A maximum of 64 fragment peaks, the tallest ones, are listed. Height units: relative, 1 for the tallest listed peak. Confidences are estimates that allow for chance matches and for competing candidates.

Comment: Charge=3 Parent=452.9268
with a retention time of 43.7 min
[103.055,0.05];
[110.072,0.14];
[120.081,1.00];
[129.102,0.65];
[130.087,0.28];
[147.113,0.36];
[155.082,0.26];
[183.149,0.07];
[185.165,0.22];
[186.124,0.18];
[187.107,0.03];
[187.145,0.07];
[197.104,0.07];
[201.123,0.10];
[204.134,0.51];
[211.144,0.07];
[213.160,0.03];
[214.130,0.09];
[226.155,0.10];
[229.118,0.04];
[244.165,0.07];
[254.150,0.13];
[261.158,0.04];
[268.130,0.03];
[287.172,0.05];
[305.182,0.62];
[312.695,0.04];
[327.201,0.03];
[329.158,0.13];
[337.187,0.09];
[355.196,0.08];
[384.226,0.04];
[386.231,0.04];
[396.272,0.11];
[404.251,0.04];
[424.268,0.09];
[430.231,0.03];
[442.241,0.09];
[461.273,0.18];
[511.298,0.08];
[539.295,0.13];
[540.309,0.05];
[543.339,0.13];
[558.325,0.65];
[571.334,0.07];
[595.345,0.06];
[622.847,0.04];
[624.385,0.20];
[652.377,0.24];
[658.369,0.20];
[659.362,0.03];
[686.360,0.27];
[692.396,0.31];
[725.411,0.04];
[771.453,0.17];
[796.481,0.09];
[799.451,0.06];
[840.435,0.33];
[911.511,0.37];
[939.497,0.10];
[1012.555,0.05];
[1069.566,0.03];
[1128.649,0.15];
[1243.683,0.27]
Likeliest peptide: IDGRPLFPGVTGK - firm
Modified residues: none; Theoretical neutral mass: 1355.7561 Da; Precursor mass error: +1.8 ppm; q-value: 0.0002; Source protein: Glycine reductase complex proprotein (TPE_0063, S6A2E9); Protein positions: 72-84; Neutral mass: 1355.759 Da; Stretches of unproven order: G3-R4
Matched peaks: [(120.081, "imm. F"), (129.102, "y1-H2O"), (130.087, "y1-NH3"), (147.113, "y1"), (155.082, "int PG"), (183.149, "int PL-CO"), (186.124, "y2-H2O"), (187.107, "y2-NH3"), (201.123, "a2"), (204.134, "y2"), (211.144, "int PL"), (214.130, "int GR"), (229.118, "b2"), (254.150, "int PGV"), (261.158, "int LF"), (268.130, "b3-H2O"), (287.172, "y3-H2O"), (305.182, "y3"), (329.158, "int DGR"), (355.196, "int PGVT"), (404.251, "y4"), (424.268, "int GRPL"), (442.241, "b4"), (461.273, "y5"), (511.298, "a5"), (539.295, "b5"), (540.309, "y6-H2O"), (558.325, "y6"), (624.385, "a6"), (652.377, "b6"), (771.453, "a7"), (799.451, "b7"), (1128.649, "y11"), (1243.683, "y12")]

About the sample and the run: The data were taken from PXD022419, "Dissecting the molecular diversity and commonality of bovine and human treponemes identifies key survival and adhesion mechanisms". Sample details: organism: Treponema pedis; material: cell pellet. Digestion was done with trypsin. What were the spectra measured on? Q Exactive.